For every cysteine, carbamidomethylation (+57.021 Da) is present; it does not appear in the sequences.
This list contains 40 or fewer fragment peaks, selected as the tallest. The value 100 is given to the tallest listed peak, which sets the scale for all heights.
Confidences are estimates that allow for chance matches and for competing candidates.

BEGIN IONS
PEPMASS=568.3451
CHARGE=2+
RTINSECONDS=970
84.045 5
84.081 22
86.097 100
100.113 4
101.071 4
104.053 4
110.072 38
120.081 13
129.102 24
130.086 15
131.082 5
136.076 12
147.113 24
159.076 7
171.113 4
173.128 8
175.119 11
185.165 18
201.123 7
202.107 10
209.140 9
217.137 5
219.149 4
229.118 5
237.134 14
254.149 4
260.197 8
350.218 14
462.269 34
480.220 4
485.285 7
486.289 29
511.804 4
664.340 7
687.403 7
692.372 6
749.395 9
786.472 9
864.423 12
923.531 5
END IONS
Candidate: IVHVNELALK (very high)
Formula: C52H90N14O14 | Theoretical neutral mass: 1134.6761 Da | Precursor mass error: -0.4 ppm | Intensity explained: 73% | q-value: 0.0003 | Residues whose order the peaks leave open: N5-E6, L7-A8
Peak assignments: 84.045 -> immonium E-H2O, 84.081 -> immonium K-NH3, 86.097 -> immonium L/I, 110.072 -> immonium H, 129.102 -> y1-H2O+, 130.086 -> y1-NH3+, 147.113 -> y1+, 185.165 -> a2+, 209.140 -> internal VH-CO, 237.134 -> internal VH, 260.197 -> y2+, 350.218 -> b3+, 462.269 -> y8++, 480.220 -> internal HVNE, 486.289 -> b9-H2O++, 511.804 -> y9++, 687.403 -> y6+, 692.372 -> b6+, 786.472 -> y7+, 923.531 -> y8+

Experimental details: Digestion protease: trypsin. Which instrument and fragmentation? Q Exactive and HCD.